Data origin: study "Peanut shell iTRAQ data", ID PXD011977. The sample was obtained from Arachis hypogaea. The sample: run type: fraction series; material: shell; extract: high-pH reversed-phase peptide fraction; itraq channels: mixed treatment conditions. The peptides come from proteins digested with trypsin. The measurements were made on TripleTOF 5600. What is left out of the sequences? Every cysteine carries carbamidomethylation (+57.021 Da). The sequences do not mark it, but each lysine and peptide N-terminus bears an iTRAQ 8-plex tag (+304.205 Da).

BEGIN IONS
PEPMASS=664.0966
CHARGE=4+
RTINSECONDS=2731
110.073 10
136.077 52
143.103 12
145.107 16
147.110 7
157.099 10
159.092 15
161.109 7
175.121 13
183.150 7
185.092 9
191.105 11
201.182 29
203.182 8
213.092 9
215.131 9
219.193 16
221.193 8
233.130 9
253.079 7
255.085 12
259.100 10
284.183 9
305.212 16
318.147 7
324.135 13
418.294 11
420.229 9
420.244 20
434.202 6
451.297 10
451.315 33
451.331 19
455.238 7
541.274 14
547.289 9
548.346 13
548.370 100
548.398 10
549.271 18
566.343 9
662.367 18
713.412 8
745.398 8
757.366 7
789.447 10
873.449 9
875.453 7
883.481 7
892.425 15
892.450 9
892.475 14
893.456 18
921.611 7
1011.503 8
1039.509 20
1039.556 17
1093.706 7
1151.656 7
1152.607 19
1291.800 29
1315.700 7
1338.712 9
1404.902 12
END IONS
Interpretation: DELTEFLYPSYGGLTDPK
Match probability: 99%
Molecular formula: C108[13C]14H185N25[15N]2O38
Theoretical neutral mass: 2652.3784 Da
Precursor error: -8.0 ppm
Matched intensity: 36%
Bond coverage: 9 of 17
Fragment matches: 136.08 imm Y | 305.21 intact tag | 420.24 b(1) | 451.32 y(1) | 548.37 y(2) | 549.27 b(2) | 662.37 b(3) | 745.40 b(4)-H2O | 892.45 b(5) | 1039.51 b(6) | 1152.61 b(7) | 1338.71 y(10)